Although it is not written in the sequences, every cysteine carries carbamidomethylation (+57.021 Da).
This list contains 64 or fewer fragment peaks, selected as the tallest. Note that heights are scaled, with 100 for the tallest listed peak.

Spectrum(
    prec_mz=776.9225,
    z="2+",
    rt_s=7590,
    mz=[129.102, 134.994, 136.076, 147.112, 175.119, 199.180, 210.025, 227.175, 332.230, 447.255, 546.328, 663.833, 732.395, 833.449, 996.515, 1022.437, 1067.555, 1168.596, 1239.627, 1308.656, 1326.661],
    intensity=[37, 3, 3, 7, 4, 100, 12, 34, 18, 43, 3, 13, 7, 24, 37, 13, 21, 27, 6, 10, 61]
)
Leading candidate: LISATAYTWVN[+0.9840]GKK
Confidence in the match: 0.99
Modifications: deamidation on N11
Mass error: +0.5 ppm
Intensity explained: 93%
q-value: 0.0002
Protein: Uncharacterized protein (PP_3699, Q88GM2)
Observed mass: 1551.830 Da
Order not shown by the fragments: G12-K13
Identified fragments: [(199.180, "a2"), (1326.661, "y12"), (447.255, "y4"), (996.515, "y8"), (129.102, "y1-H2O"), (227.175, "b2"), (1168.596, "y10"), (833.449, "y7"), (1067.555, "y9"), (332.230, "y3"), (663.833, "y12^2"), (1308.656, "y12-H2O"), (732.395, "y6"), (147.112, "y1"), (1239.627, "y11"), (136.076, "imm Y"), (546.328, "y5")]

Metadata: Source organism: Pseudomonas putida KT2440. Sample conditions: strain: PaW85 (KT2440 isogenic); material: whole cells; genotype: rluA deletion; medium: M9 glucose + casamino acids; time: mid-log phase. Protein cleavage by trypsin. Instrument: LTQ Orbitrap XL.